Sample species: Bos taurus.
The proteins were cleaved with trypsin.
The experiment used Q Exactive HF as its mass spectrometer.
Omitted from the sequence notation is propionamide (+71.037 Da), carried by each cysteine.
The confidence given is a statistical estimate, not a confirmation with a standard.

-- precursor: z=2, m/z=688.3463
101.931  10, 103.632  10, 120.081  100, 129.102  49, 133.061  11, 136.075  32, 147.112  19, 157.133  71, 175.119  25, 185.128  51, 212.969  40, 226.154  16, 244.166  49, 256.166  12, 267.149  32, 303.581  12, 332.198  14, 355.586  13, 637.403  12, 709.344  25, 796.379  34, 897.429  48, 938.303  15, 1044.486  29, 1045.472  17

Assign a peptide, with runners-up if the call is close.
{"AIFFTSGTSGYPK": "99%"}

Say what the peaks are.
immonium F at 120.081, y1-H2O+ at 129.102, immonium Y at 136.075, y1+ at 147.112, a2+ at 157.133, b2+ at 185.128, y2-H2O+ at 226.154, y2+ at 244.166, b3+ at 332.198, y7+ at 709.344, y8+ at 796.379, y9+ at 897.429, y10+ at 1044.486

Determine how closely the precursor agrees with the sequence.
The deviation from the calculated m/z of 688.3483 is -2.8 ppm.

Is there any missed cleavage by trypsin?
Missed sites: 0.